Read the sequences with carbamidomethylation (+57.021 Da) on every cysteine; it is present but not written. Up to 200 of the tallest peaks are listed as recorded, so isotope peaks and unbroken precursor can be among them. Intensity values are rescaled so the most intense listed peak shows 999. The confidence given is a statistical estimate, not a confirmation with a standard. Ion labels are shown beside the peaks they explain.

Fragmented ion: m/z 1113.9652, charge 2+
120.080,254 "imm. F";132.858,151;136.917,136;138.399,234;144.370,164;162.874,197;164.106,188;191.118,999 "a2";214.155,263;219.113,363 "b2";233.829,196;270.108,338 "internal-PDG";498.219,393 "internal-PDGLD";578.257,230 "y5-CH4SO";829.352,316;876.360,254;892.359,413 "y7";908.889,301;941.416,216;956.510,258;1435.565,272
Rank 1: AFEPDGLDDFDIYSNM(ox)SM(ox)K [60%] / another sequence or form [40%]
Observed mass: 2225.916 Da

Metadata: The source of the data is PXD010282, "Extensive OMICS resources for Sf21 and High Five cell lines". Species listed for the study: Spodoptera frugiperda and Trichoplusia ni. Experimental condition: strain: High Five; material: cells; extract: tryptic peptides, high pH reversed-phase prefractionated; method: MaxQuant Andromeda peak list, HCD FTMS. The protease used was trypsin. Processing: isotope clusters collapsed and converted to charge 1; other peaks left as measured.